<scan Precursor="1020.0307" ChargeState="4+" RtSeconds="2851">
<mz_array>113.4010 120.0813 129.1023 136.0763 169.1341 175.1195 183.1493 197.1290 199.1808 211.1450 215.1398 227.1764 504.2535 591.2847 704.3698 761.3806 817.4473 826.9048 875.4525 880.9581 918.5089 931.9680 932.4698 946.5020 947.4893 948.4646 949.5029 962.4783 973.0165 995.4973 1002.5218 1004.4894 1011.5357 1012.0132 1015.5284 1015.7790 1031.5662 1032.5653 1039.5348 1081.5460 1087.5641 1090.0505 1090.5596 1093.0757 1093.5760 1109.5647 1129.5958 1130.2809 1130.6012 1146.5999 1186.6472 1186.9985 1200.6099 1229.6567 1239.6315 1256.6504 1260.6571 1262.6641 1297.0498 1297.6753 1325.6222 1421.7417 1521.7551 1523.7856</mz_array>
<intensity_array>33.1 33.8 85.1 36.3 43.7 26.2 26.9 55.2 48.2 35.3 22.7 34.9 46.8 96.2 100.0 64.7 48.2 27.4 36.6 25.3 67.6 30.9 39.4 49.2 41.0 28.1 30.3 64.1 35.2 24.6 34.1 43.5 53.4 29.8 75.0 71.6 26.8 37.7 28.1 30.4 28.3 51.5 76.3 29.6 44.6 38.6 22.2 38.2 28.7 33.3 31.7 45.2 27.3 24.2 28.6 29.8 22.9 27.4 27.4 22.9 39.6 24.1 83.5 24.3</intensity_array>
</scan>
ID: IIPVPGKDVGDYVEYGGLLGTAPIMPVSEFSSEELIER (possible)
Annotation: y_1 (175.1195), y_7 (875.4525), y_8 (962.4783), y_9 (1109.5647), y_11 (1325.6222), y_13 (1521.7551), y_13^2 (761.3806), y_14^2 (826.9048), y_16^2 (931.9680), b_2 (227.1764), a_2 (199.1808), prec-H2O^4 (1015.5284), prec-NH3^4 (1015.7790), immonium F (120.0813), immonium Y (136.0763), y_16^2+i (932.4698)

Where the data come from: Species listed for the study: Nitratidesulfovibrio vulgaris str. Hildenborough and Methanococcus maripaludis S2. Experimental condition: treatment: monoculture; material: whole cells; medium: CCMA medium, anaerobic, 37 °C; time: stationary phase. The proteins were cleaved with trypsin. These are HCD spectra acquired on Orbitrap Exploris 480.